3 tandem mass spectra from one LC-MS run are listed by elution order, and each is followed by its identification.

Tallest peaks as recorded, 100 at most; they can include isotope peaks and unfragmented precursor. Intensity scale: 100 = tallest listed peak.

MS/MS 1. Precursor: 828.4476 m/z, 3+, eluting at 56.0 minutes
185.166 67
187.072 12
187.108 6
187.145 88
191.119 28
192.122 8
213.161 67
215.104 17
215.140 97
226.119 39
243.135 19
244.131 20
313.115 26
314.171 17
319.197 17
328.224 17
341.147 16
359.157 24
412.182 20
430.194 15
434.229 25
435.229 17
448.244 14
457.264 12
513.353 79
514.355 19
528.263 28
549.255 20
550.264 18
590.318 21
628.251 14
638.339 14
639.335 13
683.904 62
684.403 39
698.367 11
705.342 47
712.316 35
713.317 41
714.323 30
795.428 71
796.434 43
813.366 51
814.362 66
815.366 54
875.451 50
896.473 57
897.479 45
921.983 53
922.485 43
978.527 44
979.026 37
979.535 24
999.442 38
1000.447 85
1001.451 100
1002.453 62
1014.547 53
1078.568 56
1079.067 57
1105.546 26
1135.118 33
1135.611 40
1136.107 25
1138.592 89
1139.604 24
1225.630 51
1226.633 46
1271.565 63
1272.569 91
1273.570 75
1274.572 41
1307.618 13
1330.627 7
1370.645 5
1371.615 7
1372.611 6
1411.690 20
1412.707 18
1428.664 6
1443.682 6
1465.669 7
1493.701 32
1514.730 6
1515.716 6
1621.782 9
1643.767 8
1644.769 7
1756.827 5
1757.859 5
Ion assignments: 187.145 a2; 215.140 b2; 314.171 int(IEA); 328.224 b3; 457.264 b4; 513.353 y4; 514.355 y4 13C; 683.904 y11(2+); 684.403 y11(2+) 13C; 921.983 y15(2+); 922.485 y15(2+) 13C; 978.527 y16(2+); 979.026 y16(2+) 13C; 979.535 y16(2+) 13C2; 1078.568 y18(2+); 1079.067 y18(2+) 13C; 1135.118 y19(2+); 1135.611 y19(2+) 13C; 1136.107 y19(2+) 13C2
Assignment: TLIEALDTMEPPKRPYDKPLR
Match confidence: fairly confident, 90%
Measured neutral mass: 2482.321 Da

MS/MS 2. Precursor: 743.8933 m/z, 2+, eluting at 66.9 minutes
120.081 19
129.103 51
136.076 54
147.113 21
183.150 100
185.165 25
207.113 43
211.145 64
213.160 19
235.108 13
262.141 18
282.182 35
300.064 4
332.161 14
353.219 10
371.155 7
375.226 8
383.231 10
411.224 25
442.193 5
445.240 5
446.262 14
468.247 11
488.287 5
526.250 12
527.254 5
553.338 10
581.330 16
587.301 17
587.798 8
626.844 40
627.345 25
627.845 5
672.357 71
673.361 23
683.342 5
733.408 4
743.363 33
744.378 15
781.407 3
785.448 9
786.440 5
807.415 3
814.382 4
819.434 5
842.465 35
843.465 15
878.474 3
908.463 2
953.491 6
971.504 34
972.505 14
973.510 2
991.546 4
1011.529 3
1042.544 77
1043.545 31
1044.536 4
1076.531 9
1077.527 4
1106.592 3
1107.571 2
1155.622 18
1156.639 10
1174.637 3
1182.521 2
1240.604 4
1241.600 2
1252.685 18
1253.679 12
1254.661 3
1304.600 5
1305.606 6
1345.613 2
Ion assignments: 129.103 y1-H2O; 136.076 immonium Y; 147.113 y1; 183.150 int(PL-CO); 207.113 a2; 211.145 int(PL); 235.108 b2; 262.141 y2; 282.182 int(PLA); 332.161 b3; 375.226 y3; 411.224 int(PLAE); 445.240 b4; 446.262 y4; 468.247 int(PLAEG); 526.250 int(PEAID); 527.254 int(PEAID) 13C; 581.330 int(PLAEGL); 626.844 y12(2+); 627.345 y12(2+) 13C; 627.845 y12(2+) 13C2; 672.357 y6; 673.361 y6 13C; 785.448 y7; 842.465 y8; 843.465 y8 13C; 953.491 y9-H2O; 971.504 y9; 972.505 y9 13C; 973.510 y9 13C2; 1042.544 y10; 1043.545 y10 13C; 1155.622 y11; 1252.685 y12; 1253.679 y12 13C
Assignment: AYPLAEGLPEAIDK
Match confidence: confident, 99%
Measured neutral mass: 1485.772 Da

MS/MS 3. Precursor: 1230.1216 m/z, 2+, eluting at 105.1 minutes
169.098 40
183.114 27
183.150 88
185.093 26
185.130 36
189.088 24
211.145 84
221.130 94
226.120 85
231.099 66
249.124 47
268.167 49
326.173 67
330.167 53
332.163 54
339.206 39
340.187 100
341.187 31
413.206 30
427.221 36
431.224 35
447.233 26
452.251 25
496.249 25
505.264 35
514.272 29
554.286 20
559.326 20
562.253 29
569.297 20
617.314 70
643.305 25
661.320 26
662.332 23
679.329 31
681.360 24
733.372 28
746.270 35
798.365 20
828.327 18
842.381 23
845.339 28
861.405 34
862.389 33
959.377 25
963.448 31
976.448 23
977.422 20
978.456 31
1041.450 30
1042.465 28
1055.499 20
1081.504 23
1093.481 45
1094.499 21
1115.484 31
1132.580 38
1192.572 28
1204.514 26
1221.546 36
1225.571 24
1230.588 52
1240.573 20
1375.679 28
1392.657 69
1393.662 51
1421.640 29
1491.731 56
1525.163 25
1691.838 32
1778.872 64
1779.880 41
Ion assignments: 505.264 y4; 681.360 b6; 733.372 y6; 978.456 y8; 1093.481 y9; 1192.572 y10; 1392.657 y12; 1393.662 y12 13C; 1491.731 y13; 1691.838 y15; 1778.872 y16; 1779.880 y16 13C
Assignment: NLDPQISSLVSLVDNMDITQEK
Match confidence: fairly confident, 90%
Measured neutral mass: 2458.229 Da

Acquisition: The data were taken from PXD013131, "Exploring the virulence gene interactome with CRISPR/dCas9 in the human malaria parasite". Sample organism: Plasmodium falciparum 3D7. Sample details: strain: 3D7. The protein sample was treated with trypsin for digestion. Recorded with HCD fragmentation (instrument: Q Exactive HF-X).